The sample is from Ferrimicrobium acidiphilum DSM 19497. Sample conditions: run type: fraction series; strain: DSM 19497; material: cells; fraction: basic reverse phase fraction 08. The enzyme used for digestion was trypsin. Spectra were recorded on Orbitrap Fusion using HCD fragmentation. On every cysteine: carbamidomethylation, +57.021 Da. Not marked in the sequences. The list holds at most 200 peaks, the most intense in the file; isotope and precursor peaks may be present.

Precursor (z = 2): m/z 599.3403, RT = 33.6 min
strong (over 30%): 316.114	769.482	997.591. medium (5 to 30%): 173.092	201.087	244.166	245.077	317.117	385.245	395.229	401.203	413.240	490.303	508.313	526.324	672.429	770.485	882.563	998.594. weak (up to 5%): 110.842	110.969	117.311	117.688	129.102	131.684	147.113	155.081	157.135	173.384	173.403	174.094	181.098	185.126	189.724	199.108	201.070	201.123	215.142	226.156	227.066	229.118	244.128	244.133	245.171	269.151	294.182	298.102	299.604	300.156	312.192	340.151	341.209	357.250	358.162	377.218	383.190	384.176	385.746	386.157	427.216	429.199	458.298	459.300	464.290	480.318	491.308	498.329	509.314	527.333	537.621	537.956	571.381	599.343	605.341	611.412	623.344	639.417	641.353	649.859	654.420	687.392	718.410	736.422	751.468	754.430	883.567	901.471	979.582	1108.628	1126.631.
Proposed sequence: AEN(deam)LPTLTLPK
Certainty: 99%
Other contenders: none found
Molecular formula: C54H92N12O18 | Share of listed intensity explained: 83% | Backbone bonds with an ion: 10 of 10 | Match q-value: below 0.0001 | Source protein: Cysteine-rich secretory protein family protein (FEAC_13360, A0A0D8FV72) | Protein positions: 75-85 | Organism: Ferrimicrobium acidiphilum
Ion assignments:
ion	m/z
y7	769.482
b3	316.114
y9	997.591
b2	201.087
y7 iso1	770.485
a2	173.092
y2	244.166
PTLTL internal	526.324
a4	401.203
y8	882.563
y9 iso1	998.594
y7^2+	385.245
PTLT internal	413.240
y6	672.429
EN(deam) internal	245.077
b3 iso1	317.117
N(deam)L-CO internal	201.123
y3	357.250
y4	458.298
b4	429.199
y7-H2O	751.468
LPT-H2O internal	294.182
y8 iso1	883.567
y7^2+ iso1	385.746
y5	571.381
b3-H2O	298.102
y9-H2O	979.582
y2-H2O	226.156
LPT internal	312.192
N(deam)L internal	229.118
PT internal	199.108
EN(deam)-H2O internal	227.066
y10	1126.631
p^2+	599.343
EN(deam)L internal	358.162
N(deam)LPT internal	427.216
y1	147.113
y10-H2O	1108.628
y4 iso1	459.300
EN(deam)L-H2O internal	340.151
y6-H2O	654.420
y2 iso1	245.171
a2 iso1	174.094
y1-H2O	129.102
PT-H2O internal	181.098